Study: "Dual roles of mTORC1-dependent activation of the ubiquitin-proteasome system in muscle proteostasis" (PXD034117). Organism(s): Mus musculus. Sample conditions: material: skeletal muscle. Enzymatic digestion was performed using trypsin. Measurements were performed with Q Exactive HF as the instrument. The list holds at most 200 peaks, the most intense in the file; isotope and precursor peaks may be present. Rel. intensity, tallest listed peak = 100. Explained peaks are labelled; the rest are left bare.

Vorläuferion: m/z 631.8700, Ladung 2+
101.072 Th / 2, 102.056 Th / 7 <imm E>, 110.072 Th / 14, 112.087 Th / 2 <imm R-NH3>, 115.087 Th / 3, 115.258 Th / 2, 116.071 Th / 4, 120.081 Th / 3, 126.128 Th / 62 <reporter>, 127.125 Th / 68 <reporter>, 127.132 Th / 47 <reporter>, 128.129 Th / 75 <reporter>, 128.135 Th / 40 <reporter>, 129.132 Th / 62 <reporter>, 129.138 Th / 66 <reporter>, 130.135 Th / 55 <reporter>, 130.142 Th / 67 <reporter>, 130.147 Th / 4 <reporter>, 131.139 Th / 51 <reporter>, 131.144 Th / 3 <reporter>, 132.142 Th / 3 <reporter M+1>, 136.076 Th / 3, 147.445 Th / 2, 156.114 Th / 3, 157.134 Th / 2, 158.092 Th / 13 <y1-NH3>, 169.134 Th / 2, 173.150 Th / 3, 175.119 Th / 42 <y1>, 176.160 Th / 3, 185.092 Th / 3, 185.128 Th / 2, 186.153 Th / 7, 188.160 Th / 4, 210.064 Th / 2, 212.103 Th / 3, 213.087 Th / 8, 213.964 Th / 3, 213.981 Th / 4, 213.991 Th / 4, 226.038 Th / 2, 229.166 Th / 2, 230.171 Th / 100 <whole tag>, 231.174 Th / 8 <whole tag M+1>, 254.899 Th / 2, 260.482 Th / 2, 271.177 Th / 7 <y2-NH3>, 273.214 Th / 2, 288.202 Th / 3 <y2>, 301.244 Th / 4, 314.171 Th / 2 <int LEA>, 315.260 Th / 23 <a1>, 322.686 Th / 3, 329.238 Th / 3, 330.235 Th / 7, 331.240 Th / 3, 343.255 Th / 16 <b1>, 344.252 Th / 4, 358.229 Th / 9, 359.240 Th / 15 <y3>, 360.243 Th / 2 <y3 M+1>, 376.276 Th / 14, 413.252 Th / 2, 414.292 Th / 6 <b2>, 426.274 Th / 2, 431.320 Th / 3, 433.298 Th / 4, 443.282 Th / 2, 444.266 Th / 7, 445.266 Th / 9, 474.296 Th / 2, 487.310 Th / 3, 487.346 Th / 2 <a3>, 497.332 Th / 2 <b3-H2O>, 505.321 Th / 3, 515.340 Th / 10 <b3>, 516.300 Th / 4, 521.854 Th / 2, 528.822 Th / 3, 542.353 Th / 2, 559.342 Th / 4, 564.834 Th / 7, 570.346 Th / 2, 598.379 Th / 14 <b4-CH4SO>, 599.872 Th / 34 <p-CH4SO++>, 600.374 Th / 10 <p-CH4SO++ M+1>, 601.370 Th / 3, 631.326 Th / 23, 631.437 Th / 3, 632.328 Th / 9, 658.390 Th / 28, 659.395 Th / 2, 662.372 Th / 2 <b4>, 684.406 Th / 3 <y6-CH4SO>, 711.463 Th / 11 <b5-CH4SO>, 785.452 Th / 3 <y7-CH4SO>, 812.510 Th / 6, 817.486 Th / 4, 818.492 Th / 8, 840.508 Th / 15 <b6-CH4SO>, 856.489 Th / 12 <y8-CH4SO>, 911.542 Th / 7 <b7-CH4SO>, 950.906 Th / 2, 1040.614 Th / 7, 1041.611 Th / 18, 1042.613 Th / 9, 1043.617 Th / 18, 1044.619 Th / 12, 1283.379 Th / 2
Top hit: [+229.1629]-LATM[+15.9949]LEALR [strong, 90%]
Formula: C52[13C]4H100N13[15N]O16S
Intensity explained: 73%
Backbone bonds with an ion: 7 of 8
Source protein: Caveolae-associated protein 3 (Cavin3, Q91VJ2)
Organism: Mus musculus
Observed mass: 1261.725 Da
Order not fixed by the main ion series: L5-E6